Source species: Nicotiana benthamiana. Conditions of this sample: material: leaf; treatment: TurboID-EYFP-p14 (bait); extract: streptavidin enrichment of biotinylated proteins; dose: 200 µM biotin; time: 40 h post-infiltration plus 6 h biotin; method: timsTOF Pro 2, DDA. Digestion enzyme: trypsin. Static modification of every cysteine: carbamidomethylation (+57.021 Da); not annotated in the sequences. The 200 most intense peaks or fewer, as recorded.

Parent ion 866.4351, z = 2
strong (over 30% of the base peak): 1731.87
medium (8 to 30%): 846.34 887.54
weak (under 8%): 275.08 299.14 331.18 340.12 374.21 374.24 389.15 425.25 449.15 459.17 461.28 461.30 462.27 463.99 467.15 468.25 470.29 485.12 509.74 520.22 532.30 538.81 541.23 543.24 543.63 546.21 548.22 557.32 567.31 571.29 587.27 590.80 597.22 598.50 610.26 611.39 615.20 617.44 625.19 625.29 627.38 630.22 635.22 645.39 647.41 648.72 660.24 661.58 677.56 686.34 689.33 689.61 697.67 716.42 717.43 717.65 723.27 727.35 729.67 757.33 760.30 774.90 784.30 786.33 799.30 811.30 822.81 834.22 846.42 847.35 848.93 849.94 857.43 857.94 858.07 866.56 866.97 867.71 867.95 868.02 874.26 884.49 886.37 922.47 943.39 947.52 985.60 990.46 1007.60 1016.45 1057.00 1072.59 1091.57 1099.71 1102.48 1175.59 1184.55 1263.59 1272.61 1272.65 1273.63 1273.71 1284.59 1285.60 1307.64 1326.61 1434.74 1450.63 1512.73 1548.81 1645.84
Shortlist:
- AP[Oxidation]GGCSSNVAVALASLGGK, 35%
Matched peaks: 299.14: b4; 374.24: y4; 459.17: b5; 461.28: y5; 532.30: y6; 627.38: y7-H2O; 645.39: y7; 716.42: y8; 846.34: b9; 847.35: b9 iso1; 857.43: prec-H2O^2; 857.94: prec-NH3^2; 985.60: y11; 1016.45: b11; 1273.71: y14; 1731.87: prec